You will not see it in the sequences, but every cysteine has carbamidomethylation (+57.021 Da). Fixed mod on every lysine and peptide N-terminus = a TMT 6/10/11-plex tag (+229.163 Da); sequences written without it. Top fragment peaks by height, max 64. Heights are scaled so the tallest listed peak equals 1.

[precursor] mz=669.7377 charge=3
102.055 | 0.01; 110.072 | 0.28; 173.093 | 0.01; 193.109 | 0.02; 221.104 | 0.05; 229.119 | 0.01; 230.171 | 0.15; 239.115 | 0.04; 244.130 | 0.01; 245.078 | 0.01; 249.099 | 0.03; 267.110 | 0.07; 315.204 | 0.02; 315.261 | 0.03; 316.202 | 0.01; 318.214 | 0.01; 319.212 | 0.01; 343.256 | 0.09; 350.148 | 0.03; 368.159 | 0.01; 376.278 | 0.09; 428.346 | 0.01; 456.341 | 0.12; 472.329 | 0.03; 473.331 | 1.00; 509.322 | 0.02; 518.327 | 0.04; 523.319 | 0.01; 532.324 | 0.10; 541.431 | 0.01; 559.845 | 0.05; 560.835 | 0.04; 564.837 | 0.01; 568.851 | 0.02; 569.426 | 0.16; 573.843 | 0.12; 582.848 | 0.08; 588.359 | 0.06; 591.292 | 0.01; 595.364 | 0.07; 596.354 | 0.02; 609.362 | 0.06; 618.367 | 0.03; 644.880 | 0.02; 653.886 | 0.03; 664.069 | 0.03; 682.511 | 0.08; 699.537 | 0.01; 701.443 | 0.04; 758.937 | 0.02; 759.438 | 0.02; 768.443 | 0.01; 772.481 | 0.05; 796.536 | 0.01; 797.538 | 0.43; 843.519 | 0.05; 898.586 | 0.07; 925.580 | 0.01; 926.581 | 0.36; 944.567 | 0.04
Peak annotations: 376.278 y1 +K, 473.331 y2 +P, 588.359 y3 +D, 701.443 y4 +L, 772.481 y5 +A, 843.519 y6 +A, 944.567 y7 +T, 343.256 b1 +L, 456.341 b2 +L, 569.426 b3 +L, 682.511 b4 +L, 797.538 b5 +D, 926.581 b6 +E, 532.324 b7^2 +H, 582.848 b8^2 +T, 618.367 b9^2 +A, 653.886 b10^2 +A, 523.319 b7-H2O^2, 573.843 b8-H2O^2, 609.362 b9-H2O^2, 644.880 b10-H2O^2, 758.937 b12-H2O^2, 315.261 a1, 428.346 a2, 541.431 a3, 898.586 a6, 664.069 parent-NH3^3, 173.093 int. TA, 221.104 int. HT-H2O, 229.119 int. LD, 239.115 int. HT, 244.130 int. TAA, 245.078 int. DE, 249.099 int. EH-H2O, 267.110 int. EH, 350.148 int. EHT-H2O, 368.159 int. EHT, 102.055 imm E, 110.072 imm H, 230.171 tag ion, 759.438 b12-H2O^2 M+1
ID: LLLLDEHTAALDPK
Posterior probability: 0.99
Modified residues: only the fixed ones
Formula: C86[13C]8H157N19[15N]2O26
Calculated monoisotopic mass: 2006.1818 Da
Bonds covered: 13 of 13
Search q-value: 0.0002
From protein: ABC transporter related (Dhaf_2830, B8FXD5)
Location: 169-182
Observed mass: 2006.191 Da

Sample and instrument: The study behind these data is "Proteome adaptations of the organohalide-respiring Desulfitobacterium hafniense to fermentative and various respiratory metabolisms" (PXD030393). The sample derives from Desulfitobacterium hafniense DCB-2. Experimental condition: strain: DCB-2; material: cells; extract: OFF-Gel peptide fraction; fraction: 02. Protein digestion was performed with trypsin. Measured on Orbitrap Fusion Lumos (HCD).